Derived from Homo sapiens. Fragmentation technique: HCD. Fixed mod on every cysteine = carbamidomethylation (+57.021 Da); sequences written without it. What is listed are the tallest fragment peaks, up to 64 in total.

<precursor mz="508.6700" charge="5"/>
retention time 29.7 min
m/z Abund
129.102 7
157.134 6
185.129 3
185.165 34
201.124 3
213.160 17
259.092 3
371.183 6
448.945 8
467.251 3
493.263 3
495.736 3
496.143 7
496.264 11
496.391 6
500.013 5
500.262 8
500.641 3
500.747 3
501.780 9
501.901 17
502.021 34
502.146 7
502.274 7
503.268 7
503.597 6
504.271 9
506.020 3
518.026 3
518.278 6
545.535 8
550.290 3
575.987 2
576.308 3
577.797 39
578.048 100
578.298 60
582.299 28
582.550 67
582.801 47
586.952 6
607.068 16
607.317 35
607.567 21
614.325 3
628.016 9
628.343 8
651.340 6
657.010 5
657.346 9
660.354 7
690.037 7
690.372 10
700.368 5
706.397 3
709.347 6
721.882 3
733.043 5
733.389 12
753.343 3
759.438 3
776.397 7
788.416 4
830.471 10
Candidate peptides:
#1 IVEEVQDGKVISSREQVHQTTR selected as M+1 - 0.30
#2 IVEEVQDGKVISSREQ[Deamidated]VHQTTR - 0.25
#3 IVEEVQDGKVISSREQVHQ[Deamidated]TTR - 0.25
#4 IVEEVQ[Deamidated]DGKVISSREQVHQTTR - 0.10
Species: Homo sapiens | Measured neutral mass: 2538.314 Da (M+1 peak)
Ion assignments, taking the likeliest candidate:
y9++: 577.797
y15+++: 575.987
y16+++: 614.325
y17+++: 657.010
y18+++: 690.037
y19+++: 733.043
b2+: 213.160
a2+: 185.165
y9++ M+1: 578.298
y17+++ M+1: 657.346
y18+++ M+1: 690.372